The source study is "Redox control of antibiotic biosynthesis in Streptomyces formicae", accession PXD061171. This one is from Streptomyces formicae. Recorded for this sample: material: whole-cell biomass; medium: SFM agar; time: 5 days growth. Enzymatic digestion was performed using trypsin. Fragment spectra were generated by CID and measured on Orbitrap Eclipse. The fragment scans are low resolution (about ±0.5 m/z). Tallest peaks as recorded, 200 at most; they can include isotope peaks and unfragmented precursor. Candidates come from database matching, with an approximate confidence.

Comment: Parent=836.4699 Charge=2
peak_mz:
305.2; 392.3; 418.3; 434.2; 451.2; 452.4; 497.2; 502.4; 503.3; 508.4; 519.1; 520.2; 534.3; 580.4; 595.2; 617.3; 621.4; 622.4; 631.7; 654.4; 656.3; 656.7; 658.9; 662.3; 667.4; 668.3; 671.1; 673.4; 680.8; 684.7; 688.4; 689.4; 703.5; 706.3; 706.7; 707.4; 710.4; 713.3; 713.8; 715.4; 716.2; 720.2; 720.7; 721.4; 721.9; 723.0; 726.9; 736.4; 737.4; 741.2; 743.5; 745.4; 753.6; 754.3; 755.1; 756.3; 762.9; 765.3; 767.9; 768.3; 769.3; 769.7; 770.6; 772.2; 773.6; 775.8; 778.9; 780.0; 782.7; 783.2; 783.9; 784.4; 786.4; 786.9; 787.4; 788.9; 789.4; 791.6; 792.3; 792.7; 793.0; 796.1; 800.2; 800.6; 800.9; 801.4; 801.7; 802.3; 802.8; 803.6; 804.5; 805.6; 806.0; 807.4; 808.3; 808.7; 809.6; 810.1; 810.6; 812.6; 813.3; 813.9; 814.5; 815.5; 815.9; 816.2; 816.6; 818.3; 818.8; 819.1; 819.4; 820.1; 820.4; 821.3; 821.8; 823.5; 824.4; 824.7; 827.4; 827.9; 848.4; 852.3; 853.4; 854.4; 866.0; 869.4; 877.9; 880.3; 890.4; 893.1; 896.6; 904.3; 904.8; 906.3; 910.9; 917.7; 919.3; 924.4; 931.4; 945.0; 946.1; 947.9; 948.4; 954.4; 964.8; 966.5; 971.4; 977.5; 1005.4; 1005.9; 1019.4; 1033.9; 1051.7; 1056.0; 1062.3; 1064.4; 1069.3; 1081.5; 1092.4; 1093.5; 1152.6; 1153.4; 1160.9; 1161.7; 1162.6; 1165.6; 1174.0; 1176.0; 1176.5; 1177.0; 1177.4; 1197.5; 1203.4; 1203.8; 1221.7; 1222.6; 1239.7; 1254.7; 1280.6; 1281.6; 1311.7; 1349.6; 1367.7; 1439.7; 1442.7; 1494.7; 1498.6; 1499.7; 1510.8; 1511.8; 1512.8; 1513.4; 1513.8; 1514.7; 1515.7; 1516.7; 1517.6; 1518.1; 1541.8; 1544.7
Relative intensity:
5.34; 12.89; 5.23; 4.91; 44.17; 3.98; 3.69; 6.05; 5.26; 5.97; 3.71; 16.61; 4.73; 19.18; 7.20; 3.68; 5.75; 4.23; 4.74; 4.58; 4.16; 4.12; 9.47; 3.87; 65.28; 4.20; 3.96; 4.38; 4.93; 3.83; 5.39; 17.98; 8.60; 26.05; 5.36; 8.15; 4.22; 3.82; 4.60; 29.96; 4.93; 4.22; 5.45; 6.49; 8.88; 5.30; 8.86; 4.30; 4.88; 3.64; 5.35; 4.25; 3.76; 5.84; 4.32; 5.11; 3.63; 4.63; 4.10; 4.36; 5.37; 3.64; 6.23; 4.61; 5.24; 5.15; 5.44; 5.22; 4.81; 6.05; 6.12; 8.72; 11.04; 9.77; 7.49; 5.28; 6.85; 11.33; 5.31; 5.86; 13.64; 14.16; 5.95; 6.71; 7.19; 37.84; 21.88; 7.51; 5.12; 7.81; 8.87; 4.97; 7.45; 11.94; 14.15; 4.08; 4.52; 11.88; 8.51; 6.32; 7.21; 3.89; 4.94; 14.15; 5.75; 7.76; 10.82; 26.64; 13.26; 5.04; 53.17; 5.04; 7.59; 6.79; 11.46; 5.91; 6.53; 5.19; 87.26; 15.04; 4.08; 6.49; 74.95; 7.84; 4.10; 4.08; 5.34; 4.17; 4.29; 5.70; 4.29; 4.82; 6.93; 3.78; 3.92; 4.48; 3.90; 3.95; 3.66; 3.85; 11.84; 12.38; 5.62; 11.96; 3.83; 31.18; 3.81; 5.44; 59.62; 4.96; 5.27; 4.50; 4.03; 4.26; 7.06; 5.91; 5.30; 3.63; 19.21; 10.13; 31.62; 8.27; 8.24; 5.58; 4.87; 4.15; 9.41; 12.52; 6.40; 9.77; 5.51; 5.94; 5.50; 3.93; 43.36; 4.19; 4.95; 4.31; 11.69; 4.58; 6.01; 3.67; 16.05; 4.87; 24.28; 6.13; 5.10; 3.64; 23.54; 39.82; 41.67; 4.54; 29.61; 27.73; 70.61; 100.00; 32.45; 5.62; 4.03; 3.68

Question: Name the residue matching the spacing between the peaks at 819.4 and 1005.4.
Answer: gap=186.0; residue=tryptophan (W); residue mass=186.1

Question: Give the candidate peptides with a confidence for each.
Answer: [TMTpro]-SQWLWSEK[TMTpro] [99%]

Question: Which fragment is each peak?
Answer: 392.3 = b1+; 451.2 = y1+; 452.4 = y1+ M+1; 520.2 = b2+; 580.4 = y2+; 667.4 = y3+; 668.3 = y3+ M+1; 689.4 = b3-NH3+; 706.3 = b3+; 801.4 = b4-H2O+; 819.4 = b4+; 827.4 = precursor-H2O++; 853.4 = y4+; 854.4 = y4+ M+1; 966.5 = y5+; 1005.4 = b5+; 1092.4 = b6+; 1093.5 = b6+ M+1; 1152.6 = y6+; 1153.4 = y6+ M+1; 1221.7 = b7+; 1222.6 = b7+ M+1; 1280.6 = y7+; 1281.6 = y7+ M+1

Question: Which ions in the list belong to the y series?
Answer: y1, y2, y3, y4, y5, y6 and y7.

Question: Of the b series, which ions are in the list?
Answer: b1, b2, b3, b4, b5, b6 and b7.

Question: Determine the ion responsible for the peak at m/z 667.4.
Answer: Assignment for m/z 667.4: y3+, i.e. the last 3 residues (SEK), charge 1+.